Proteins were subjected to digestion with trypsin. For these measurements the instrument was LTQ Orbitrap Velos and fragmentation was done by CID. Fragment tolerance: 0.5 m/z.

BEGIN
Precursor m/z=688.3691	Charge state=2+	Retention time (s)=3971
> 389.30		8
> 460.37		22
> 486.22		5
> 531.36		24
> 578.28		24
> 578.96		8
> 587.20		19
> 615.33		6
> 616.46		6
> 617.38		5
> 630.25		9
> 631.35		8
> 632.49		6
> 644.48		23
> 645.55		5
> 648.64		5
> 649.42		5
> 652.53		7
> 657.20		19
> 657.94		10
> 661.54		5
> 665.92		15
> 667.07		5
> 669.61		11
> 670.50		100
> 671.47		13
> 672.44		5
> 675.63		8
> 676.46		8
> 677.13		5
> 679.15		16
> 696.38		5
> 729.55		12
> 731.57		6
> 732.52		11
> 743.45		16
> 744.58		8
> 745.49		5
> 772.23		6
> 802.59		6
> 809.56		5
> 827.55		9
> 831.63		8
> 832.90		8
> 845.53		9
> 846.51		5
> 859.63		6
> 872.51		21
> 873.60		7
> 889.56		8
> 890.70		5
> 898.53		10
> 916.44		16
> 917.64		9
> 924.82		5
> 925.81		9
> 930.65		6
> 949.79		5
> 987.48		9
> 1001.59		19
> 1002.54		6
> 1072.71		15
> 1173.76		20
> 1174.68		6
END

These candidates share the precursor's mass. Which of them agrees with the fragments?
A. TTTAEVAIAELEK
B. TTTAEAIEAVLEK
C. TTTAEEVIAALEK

C: TTTAEEVIAALEK. The b and y ions that match come to 7 for A, 7 for B and 14 for C.

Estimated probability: 99%
Fragment matches:
389.30  y3
460.37  y4
531.36  y5
644.48  y6
743.45  y7
872.51  y8
1001.59  y9
1072.71  y10
1173.76  y11
732.52  b7
845.53  b8
916.44  b9
987.48  b10
486.22  b5-H2O
615.33  b6-H2O
827.55  b8-H2O
898.53  b9-H2O
645.55  y6 13C
744.58  y7 13C
846.51  b8 13C
873.60  y8 13C
1002.54  y9 13C
1174.68  y11 13C